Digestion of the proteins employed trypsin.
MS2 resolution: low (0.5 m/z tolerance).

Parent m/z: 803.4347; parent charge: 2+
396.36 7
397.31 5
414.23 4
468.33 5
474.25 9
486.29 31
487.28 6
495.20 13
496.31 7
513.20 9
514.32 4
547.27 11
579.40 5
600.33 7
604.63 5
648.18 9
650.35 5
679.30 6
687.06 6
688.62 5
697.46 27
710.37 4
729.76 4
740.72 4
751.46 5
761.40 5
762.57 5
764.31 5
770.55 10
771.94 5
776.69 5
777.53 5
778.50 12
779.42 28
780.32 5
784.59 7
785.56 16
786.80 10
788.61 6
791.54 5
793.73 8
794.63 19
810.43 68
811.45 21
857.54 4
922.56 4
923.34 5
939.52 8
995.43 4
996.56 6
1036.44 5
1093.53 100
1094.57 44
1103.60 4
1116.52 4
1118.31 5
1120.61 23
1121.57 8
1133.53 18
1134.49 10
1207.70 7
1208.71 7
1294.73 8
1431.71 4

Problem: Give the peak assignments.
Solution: y4-H2O (468.33); y4 (486.29); y4 isotope (487.28); b5-H2O (495.20); b5 (513.20); b5 isotope (514.32); y10^2 (547.27); y5 (600.33); y12^2 (648.18); b7-NH3 (650.35); y13^2 (697.46); b8-H2O (778.50); b8-NH3 (779.42); b8-NH3 isotope (780.32); precursor-H2O^2 (794.63); y7 (810.43); y7 isotope (811.45); y8-NH3 (922.56); y8 (939.52); y9 (996.56); y10 (1093.53); y10 isotope (1094.57); b11-NH3 (1103.60); b11 (1120.61); b11 isotope (1121.57); y11 (1207.70); y12 (1294.73); b14 (1431.71)

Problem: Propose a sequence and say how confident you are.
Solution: LVVSNPGEPLNPVDR (high, 99%)

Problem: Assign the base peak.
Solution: That peak, m/z 1093.53, is y10: the last 10 residues (PGEPLNPVDR), charge 1+.